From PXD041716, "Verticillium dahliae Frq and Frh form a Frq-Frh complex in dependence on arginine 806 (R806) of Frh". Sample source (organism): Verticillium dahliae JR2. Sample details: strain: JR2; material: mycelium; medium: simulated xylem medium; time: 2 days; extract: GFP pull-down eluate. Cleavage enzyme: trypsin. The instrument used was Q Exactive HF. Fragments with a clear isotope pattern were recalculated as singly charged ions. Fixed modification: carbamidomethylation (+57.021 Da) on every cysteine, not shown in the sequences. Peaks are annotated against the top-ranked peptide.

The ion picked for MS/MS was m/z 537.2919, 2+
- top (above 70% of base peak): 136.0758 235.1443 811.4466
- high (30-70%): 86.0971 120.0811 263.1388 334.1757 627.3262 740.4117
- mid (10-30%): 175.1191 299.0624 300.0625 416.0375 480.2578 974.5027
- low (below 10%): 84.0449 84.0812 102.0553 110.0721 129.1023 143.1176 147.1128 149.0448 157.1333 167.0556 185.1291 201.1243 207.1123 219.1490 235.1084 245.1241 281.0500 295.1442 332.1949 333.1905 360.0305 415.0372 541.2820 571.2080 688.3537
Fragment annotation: 175.1191: y1, 333.1905: y3, 480.2578: y4, 627.3262: y5, 740.4117: y6, 811.4466: y7, 974.5027: y8, 263.1388: b2, 334.1757: b3, 235.1443: a2, 157.1333: int AL-CO, 185.1291: int AL, 207.1123: int YA-CO, 235.1084: int YA, 295.1442: int FF, 332.1949: int ALF, 86.0971: immonium L/I, 120.0811: immonium F, 136.0758: immonium Y
Top hit: VYALFFASR
Confidence: secure, 99%
Error: -1.2 ppm | Share of listed intensity explained: 81% | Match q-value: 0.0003 | Species: Verticillium dahliae | Observed mass: 1072.569 Da | Order not fixed by the main ion series: A7-S8